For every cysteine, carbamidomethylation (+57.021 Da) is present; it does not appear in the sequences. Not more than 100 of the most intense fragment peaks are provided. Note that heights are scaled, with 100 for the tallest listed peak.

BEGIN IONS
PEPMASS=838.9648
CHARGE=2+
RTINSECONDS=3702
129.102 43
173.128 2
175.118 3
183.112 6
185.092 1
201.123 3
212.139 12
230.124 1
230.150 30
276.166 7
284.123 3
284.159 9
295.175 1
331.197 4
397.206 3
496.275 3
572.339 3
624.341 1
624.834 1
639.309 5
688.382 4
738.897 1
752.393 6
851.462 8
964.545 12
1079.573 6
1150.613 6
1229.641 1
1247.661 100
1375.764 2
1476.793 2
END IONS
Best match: VTTKPADIVISFETR
Conf.: almost certain
Close rivals: none
PTMs: none
Formula: C75H125N19O24
Monoisotopic mass: 1675.9145 Da
Error: +0.3 ppm
Intensity explained: 83%
Backbone bonds with an ion: 11 of 14
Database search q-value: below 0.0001
Observed mass: 1675.915 Da
Order not shown by the fragments: V1-T2, S11-E13
Fragment assignments:
mz,ion
173.128,a2
175.118,y1
183.112,b2-H2O
201.123,b2
212.139,internal TK-H2O
230.150,internal TK
276.166,y2
284.123,internal PAD
284.159,b3-H2O
331.197,internal TTK
397.206,internal PADI
496.275,internal PADIV
624.341,y11 2+
639.309,y5
688.382,y12 2+
738.897,y13 2+
752.393,y6
851.462,y7
964.545,y8
1079.573,y9
1150.613,y10
1229.641,y11-H2O
1247.661,y11
1375.764,y12
1476.793,y13

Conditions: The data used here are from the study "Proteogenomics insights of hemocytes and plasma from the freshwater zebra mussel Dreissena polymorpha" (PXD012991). The sample comes from Dreissena polymorpha. Digestion protease: trypsin. Spectra were acquired on Q Exactive.